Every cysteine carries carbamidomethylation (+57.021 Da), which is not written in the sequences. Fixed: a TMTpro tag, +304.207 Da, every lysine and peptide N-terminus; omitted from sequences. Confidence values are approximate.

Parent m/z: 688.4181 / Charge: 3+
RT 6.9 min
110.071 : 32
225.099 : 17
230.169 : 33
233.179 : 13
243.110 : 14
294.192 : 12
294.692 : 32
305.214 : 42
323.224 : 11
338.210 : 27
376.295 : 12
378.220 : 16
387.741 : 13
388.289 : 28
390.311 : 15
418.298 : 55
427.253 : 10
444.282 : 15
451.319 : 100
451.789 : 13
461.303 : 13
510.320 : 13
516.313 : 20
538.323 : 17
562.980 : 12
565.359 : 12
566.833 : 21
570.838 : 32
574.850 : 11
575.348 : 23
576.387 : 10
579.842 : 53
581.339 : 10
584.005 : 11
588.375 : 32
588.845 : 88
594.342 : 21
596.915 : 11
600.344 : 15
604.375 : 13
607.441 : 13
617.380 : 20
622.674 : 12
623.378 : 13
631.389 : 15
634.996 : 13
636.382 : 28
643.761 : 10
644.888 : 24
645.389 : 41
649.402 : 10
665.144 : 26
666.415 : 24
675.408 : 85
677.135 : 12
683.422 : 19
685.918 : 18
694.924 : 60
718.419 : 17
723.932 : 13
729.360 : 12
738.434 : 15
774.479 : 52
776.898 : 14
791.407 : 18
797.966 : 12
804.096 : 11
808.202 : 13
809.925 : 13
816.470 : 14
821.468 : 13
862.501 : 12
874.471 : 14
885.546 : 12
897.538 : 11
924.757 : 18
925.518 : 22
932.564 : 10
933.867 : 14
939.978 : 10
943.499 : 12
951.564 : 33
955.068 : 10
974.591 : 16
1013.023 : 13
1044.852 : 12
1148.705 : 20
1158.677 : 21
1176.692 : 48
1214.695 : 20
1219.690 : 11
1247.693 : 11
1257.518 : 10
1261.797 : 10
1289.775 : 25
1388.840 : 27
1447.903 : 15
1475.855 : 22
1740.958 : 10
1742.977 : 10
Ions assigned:
mz,ion
451.319,y_1
588.375,y_2
294.692,y_2^2
675.408,y_3
338.210,y_3^2
774.479,y_4
387.741,y_4^2
444.282,y_5^2
974.591,b_6
538.323,b_7^2
1176.692,b_8
588.845,b_8^2
1289.775,b_9
645.389,b_9^2
1388.840,b_10
694.924,b_10^2
1475.855,b_11
738.434,b_11^2
885.546,b_5-18
1158.677,b_8-18
579.842,b_8-18^2
636.382,b_9-18^2
685.918,b_10-18^2
797.966,b_12-18^2
225.099,internal SH
110.071,Imm-H
305.214,tag ion
Proposed peptides: {"RLESIATTLVSHK": 0.98}
PTMs: only the fixed ones; Elemental formula: C79[13C]14H161N21[15N]4O26; Mass error: -3.4 ppm; Explained intensity: 46%; Bonds covered: 7 of 12; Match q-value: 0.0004; Organism: Homo sapiens; Observed mass: 2062.232 Da; Residues the ladder does not order: R1-A6

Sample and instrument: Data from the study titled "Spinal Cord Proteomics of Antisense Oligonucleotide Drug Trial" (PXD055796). Source species: Homo sapiens. Recorded for this sample: run type: fraction series; material: spinal cord tissue; extract: high-pH reversed-phase peptide fraction; fraction: 28. Digestion: trypsin. Instrument used: Orbitrap Astral. Fragmentation used: HCD.